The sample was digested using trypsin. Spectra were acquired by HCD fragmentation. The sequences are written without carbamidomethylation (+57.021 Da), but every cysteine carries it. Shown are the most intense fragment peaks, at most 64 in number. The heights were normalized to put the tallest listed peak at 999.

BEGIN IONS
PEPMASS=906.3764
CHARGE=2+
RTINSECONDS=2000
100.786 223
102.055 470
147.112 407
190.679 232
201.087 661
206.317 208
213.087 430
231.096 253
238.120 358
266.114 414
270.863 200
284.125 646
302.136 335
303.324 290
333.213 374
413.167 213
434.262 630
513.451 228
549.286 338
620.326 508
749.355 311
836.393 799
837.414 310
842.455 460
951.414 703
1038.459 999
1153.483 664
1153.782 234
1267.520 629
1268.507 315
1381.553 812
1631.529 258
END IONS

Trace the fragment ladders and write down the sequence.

The precursor, m/z 906.3764 with charge state 2+, has neutral mass 1810.738 Da.

y ladder as read from the C-terminus, with water plus a proton (19.018) as the base:
y1 147.112: +128.094 = K
y3 333.213: +186.101 = possibly S + V (order not shown)
y4 434.262: +101.049 = T
y5 549.286: +115.024 = D
y6 620.326: +71.040 = A
y7 749.355: +129.029 = E
y8 836.393: +87.038 = S
y9 951.414: +115.021 = D
y10 1038.459: +87.045 = S
y11 1153.483: +115.024 = D
y12 1267.520: +114.037 = N
y13 1381.553: +114.033 = N
Subtract the last y ion from the whole peptide (MH+): 430.19 = a gap (residues unknown)

From the N-terminus, the b series, with one proton (1.007) as its origin:
b2 231.096: +230.089 = possibly E + T (order not shown)
b3 302.136: +71.040 = A

The complement of y 1381.553 lies 129.06 from b 302.136: E

Sequence with mass gaps: <gap 230.089>AENNDSDSEADT<gap 186.101>K.

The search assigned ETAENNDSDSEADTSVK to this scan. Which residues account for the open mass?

230.089 Da is ET, whose residues add up to 230.090.
186.101 Da is SV, whose residues add up to 186.100.
Calculated mass 1810.734 Da; observed 1810.738 Da.

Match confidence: 0.99
Ion assignments: 147.112 -> y1, 333.213 -> y3, 434.262 -> y4, 549.286 -> y5, 620.326 -> y6, 749.355 -> y7, 836.393 -> y8, 951.414 -> y9, 1038.459 -> y10, 1153.483 -> y11, 1267.520 -> y12, 1381.553 -> y13, 231.096 -> b2, 302.136 -> b3, 213.087 -> b2-H2O, 284.125 -> b3-H2O, 413.167 -> b4-H2O, 102.055 -> a1, 201.087 -> AE internal